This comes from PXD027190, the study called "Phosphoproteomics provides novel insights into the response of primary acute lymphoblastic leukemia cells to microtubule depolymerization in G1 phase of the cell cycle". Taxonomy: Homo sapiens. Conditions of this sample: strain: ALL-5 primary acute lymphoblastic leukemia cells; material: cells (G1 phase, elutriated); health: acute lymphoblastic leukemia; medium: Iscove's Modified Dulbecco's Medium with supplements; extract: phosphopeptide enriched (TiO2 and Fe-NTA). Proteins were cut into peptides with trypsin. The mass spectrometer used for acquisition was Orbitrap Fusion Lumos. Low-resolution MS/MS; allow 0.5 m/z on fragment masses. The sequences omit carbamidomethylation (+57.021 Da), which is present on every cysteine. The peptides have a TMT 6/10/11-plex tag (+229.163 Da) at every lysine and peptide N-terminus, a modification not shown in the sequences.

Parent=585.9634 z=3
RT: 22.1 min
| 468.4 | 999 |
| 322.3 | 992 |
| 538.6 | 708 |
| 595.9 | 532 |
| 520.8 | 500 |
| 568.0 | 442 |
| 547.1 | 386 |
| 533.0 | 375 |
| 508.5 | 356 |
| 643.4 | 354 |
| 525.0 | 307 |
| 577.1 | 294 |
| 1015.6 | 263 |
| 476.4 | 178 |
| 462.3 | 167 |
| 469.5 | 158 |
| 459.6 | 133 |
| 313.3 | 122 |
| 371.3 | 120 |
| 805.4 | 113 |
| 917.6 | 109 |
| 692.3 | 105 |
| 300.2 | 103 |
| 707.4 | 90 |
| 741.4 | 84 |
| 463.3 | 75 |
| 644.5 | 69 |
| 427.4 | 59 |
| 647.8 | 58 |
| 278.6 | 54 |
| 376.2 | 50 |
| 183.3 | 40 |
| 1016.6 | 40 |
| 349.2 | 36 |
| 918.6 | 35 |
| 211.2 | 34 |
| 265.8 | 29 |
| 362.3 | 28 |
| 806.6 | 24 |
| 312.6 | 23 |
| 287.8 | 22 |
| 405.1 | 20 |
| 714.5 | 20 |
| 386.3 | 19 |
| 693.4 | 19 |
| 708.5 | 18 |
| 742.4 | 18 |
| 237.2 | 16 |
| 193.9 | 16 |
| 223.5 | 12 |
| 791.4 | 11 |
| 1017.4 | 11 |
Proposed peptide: RSTS(ph)PIIGS(ph)PPVR, tentative; RS(ph)TSPIIGS(ph)PPVR, speculative; RST(ph)SPIIGS(ph)PPVR, speculative
Localization is not certain.
Precursor neutral mass: 1754.868 Da
Peak assignments, taking the likeliest candidate: 371.3 y(3), 468.4 y(4), 692.3 y(6), 805.4 y(7), 1015.6 y(9), 508.5 y(9) 2+, 386.3 b(1), 287.8 b(3) 2+, 741.4 b(4), 476.4 b(6) 2+, 533.0 b(7) 2+, 707.4 y(7)-H3PO4, 917.6 y(9)-H3PO4, 643.4 b(4)-H3PO4, 322.3 b(4)-H3PO4 2+, 427.4 b(6)-H3PO4 2+, 595.9 b(9)-H3PO4 2+, 459.6 y(9)-H3PO4 2+ or y(8) 2+, 469.5 y(4) 13C, 708.5 y(7)-H3PO4 13C, 1016.6 y(9) 13C